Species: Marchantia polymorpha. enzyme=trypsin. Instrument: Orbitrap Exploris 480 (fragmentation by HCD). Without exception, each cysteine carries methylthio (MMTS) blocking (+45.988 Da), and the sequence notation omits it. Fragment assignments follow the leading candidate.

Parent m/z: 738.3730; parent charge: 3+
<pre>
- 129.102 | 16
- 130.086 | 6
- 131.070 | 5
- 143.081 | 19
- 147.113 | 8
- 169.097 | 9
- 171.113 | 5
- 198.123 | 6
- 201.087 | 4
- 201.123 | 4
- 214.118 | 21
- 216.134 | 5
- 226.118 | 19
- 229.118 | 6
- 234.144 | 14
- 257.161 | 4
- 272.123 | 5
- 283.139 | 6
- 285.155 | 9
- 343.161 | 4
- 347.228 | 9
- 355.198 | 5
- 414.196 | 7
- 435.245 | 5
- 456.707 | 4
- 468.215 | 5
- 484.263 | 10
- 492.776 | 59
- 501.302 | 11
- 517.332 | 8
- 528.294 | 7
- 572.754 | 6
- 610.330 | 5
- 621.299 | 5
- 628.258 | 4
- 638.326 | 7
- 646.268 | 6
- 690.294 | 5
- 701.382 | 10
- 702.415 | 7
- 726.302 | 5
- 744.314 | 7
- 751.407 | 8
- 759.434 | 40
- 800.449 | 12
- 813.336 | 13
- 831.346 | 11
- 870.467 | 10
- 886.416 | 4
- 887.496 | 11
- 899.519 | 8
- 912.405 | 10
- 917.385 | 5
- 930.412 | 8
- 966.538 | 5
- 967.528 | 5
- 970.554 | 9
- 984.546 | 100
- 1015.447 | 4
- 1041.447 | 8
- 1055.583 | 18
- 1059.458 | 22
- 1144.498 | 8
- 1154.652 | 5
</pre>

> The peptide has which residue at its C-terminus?
Lysine [K].

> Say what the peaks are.
- y(1) +K, 147.113
- y(4) +PEK, 501.302
- y(6) +AE, 701.382
- y(7) +V, 800.449
- y(8) +V, 899.519
- y(9) +A, 970.554
- b(2) +SK, 216.134
- b(6), 690.294
- b(8) +PV, 886.416
- b(9) +E, 1015.447
- b(10) +E, 1144.498
- b(10)++, 572.754
- y(1)-H2O, 129.102
- y(1)-NH3, 130.086
- b(2)-H2O, 198.123

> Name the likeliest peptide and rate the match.
1) SKEEESPVEEVAVVAEPEKK (prob. 99%)

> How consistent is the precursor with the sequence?
Calc. m/z 738.3776, error -6.3 ppm.